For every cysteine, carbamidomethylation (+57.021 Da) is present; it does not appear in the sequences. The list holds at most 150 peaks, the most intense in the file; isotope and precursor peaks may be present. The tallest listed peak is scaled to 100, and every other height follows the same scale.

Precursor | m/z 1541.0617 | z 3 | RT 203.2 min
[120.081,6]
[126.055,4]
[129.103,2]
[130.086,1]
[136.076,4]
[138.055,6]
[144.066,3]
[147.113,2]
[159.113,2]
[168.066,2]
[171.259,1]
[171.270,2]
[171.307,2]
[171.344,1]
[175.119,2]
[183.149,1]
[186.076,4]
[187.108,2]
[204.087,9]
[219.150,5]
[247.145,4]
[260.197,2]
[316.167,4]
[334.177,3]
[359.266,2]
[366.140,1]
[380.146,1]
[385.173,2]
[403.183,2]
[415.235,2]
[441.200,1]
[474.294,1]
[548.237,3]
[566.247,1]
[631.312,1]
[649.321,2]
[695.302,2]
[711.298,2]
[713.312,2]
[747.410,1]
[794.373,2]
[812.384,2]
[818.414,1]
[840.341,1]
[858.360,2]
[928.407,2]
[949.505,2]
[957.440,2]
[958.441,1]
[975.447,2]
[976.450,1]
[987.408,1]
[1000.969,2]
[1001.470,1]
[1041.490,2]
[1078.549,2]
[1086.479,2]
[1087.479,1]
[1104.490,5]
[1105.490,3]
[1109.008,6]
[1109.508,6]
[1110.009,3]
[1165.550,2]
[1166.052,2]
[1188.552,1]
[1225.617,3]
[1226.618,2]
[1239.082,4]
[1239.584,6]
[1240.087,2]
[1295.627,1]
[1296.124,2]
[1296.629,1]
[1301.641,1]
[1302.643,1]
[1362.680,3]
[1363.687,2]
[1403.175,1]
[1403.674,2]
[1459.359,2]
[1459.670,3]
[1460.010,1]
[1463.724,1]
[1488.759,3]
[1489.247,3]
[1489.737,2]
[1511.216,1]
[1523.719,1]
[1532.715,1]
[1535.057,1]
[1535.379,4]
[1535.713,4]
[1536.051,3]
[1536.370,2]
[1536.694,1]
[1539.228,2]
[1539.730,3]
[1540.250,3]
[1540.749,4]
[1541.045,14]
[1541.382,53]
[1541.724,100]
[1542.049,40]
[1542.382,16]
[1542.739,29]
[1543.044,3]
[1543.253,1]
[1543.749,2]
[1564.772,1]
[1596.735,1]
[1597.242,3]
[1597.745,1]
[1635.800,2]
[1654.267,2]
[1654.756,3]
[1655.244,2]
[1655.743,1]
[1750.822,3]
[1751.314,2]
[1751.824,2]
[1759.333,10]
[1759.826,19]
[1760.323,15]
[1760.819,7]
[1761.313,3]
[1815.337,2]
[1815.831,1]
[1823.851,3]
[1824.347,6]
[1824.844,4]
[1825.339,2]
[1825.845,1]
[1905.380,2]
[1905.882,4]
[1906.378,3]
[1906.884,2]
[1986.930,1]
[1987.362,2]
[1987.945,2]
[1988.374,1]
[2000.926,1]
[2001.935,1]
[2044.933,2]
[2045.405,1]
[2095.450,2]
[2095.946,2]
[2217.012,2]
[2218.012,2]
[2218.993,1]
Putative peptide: FVSVTDYYEPIDDGSQSQIFISESYDATTHFETTCLDVLK
Est. probability: 0.99
Lower-ranked matches: none
Modifications: only the fixed ones
Chemical formula: C206H302N46O73S
Precursor error: +12.5 ppm
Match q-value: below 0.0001
Source protein: Rab GDP dissociation inhibitor (101738804, A0A8R2ANU0)
Protein positions: 380-419
Protein's organism: Bombyx mori
Observed mass: 4620.163 Da
Residues whose order the peaks leave open: F1-V2, V4-D6, P10-I11, G14-Q16, S17-Q18, S22-E23, S24-Y25, C35-L36
Fragment ions: 120.081 = imm(F) | 129.103 = y1-H2O | 130.086 = y1-NH3 | 136.076 = imm(Y) | 147.113 = y1 | 159.113 = internal VS-CO | 187.108 = internal VS | 219.150 = a2 | 247.145 = b2 | 260.197 = y2 | 316.167 = b3-H2O | 334.177 = b3 | 359.266 = y3 | 380.146 = internal TDY | 403.183 = internal SVTD | 415.235 = b4-H2O | 441.200 = internal PIDD | 474.294 = y4 | 631.312 = b6-H2O | 649.321 = b6 | 747.410 = y6 | 794.373 = b7-H2O | 812.384 = b7 | 818.414 = y14++ | 949.505 = y8 | 975.447 = b8 | 976.450 = b8 iso1 | 1000.969 = y17++ | 1001.470 = y17++ iso1 | 1078.549 = y9 | 1086.479 = b9-H2O | 1087.479 = b9-H2O iso1 | 1104.490 = b9 | 1105.490 = b9 iso1 | 1109.008 = y19++ | 1109.508 = y19++ iso1 | 1110.009 = y19++ iso2 | 1165.550 = y20++ | 1166.052 = y20++ iso1 | 1225.617 = y10 | 1226.618 = y10 iso1 | 1239.082 = y21++ | 1239.584 = y21++ iso1 | 1240.087 = y21++ iso2 | 1295.627 = y22++ | 1296.124 = y22++ iso1 | 1296.629 = y22++ iso2 | 1362.680 = y11 | 1363.687 = y11 iso1 | 1403.175 = y24++ | 1403.674 = y24++ iso1 | 1463.724 = y12 | 1535.379 = p-NH3+++ | 1535.713 = p-NH3+++ iso1 | 1536.051 = p-NH3+++ iso2 | 1539.228 = y27++ | 1539.730 = y27++ iso1 | 1541.045 = p+++ | 1541.382 = p+++ iso1 | 1541.724 = p+++ iso2 | 1542.049 = p+++ iso3 | 1564.772 = y13 | 1596.735 = y28++ | 1597.242 = y28++ iso1 | 1597.745 = y28++ iso2 | 1635.800 = y14 | 1654.267 = y29++ | 1654.756 = y29++ iso1 | 1655.244 = y29++ iso2 | 1655.743 = y29++ iso3 | 1750.822 = y15 | 1751.824 = y15 iso1 | 1759.333 = y31++ | 1759.826 = y31++ iso1 | 1760.323 = y31++ iso2 | 1760.819 = y31++ iso3 | 1815.337 = y32-NH3++ | 1815.831 = y32-NH3++ iso1 | 1823.851 = y32++ | 1824.347 = y32++ iso1 | 1824.844 = y32++ iso2 | 1825.339 = y32++ iso3 | 1905.380 = y33++ | 1905.882 = y33++ iso1 | 1906.378 = y33++ iso2 | 1906.884 = y33++ iso3 | 2000.926 = y17 | 2001.935 = y17 iso1 | 2217.012 = y19 | 2218.012 = y19 iso1

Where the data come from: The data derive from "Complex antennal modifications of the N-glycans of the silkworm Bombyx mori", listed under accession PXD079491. Biological source: Bombyx mori. Experimental condition: extract: HILIC glycopeptide enrichment, trypsin in-solution digest. The proteins underwent trypsin digestion. Which instrument and fragmentation? Q Exactive HF and HCD.